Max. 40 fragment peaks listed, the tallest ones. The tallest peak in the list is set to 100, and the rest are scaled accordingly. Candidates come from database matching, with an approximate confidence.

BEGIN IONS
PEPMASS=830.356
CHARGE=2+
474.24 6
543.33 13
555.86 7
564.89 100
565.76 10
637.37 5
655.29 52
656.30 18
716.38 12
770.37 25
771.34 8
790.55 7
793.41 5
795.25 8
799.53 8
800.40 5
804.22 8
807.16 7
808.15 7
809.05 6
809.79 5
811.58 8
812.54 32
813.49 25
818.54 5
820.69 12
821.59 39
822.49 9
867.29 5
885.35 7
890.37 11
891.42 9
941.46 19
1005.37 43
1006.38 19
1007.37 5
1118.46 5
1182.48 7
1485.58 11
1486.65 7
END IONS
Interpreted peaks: 655.29 -> y5 | 770.37 -> y6 +D | 885.35 -> y7 +D | 564.89 -> y9^2 +SR | 890.37 -> b7 | 1005.37 -> b8 +D | 1485.58 -> b12 | 474.24 -> y4-18 | 637.37 -> y5-18 | 867.29 -> y7-18 | 555.86 -> y9-18^2 | 821.59 -> prec-18^2 | 656.30 -> y5+i | 771.34 -> y6+i | 1006.38 -> b8+i | 1486.65 -> b12+i
Hits:
1) WMVDSRDDYTSER, probability 90%
Bond coverage: 5 of 12; Observed mass: 1658.697 Da; Order taken from the database: W1-D4, S5-R6, Y9-E12

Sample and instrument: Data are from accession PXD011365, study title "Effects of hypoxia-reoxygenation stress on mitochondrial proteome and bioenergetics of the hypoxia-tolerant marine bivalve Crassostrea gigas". The sample material stems from Magallana gigas. Sample details: material: gill mitochondria; extract: phosphoprotein-enriched mitochondrial proteins. The proteins were cleaved with trypsin. The fragment scans are low resolution (about ±0.5 m/z).